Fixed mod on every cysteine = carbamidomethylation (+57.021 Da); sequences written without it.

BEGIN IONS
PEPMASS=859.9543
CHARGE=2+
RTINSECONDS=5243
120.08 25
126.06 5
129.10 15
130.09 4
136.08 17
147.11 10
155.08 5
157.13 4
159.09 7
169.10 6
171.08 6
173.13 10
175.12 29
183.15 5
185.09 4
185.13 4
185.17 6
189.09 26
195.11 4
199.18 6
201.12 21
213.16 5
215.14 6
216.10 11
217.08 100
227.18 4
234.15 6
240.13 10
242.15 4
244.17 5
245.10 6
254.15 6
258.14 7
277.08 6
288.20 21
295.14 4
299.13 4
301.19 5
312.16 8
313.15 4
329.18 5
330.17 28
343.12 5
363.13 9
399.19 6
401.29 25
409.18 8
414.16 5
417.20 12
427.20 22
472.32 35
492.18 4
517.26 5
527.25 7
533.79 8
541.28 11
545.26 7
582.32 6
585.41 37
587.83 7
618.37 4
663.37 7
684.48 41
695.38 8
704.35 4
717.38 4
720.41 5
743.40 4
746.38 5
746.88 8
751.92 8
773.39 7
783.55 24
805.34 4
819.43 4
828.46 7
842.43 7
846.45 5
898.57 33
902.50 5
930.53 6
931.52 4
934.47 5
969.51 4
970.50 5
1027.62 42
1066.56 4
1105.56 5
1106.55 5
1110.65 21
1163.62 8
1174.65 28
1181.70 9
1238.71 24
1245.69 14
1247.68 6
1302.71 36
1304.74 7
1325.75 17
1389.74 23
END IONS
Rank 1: SELSGAM[+15.9949]EDVVLALIR
Match confidence: 0.99
Runners-up: none found
Molecular formula: C73H127N19O26S
Error: +1.2 ppm
Matched intensity: 69%
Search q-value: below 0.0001
Protein: Annexin (Esi_0133_0048, D7FJE4)
Position in protein: 503-518
Organism: Ectocarpus siliculosus
Assignments:
157.13	int(LA-CO)
173.13	int(LS-CO)
175.12	y1
185.13	int(LA)
185.17	int(VL-CO)
189.09	a2
199.18	int(LI-CO)
201.12	int(LS)
213.16	int(VL)
216.10	int(SGA)
217.08	b2
227.18	int(LI)
240.13	int(LSG-H2O)
258.14	int(LSG)
277.08	int(M[+15.9949]E)
288.20	y2
312.16	b3-H2O
329.18	int(LSGA)
330.17	b3
363.13	int(SGAM[+15.9949])
399.19	b4-H2O
401.29	y3
417.20	b4
472.32	y4
517.26	a6
527.25	b6-H2O
545.26	b6
585.41	y5
587.83	y10 2+
663.37	y13-CH4SO 2+
684.48	y6
695.38	y13 2+
743.40	y14-NH3 2+
751.92	y14 2+
783.55	y7
898.57	y8
1027.62	y9
1110.65	y10-CH4SO
1174.65	y10
1181.70	y11-CH4SO
1238.71	y12-CH4SO
1245.69	y11
1302.71	y12
1325.75	y13-CH4SO
1389.74	y13

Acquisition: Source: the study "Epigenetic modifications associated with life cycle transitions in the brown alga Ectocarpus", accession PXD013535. Source organism: Ectocarpus siliculosus. The sample: strain: Ec32; material: histones from isolated nuclei; extract: acid-extracted histones, SDS-PAGE gel band, protease digest. The peptides result from digestion with trypsin. MS/MS on Q Exactive HF-X, fragmentation by HCD.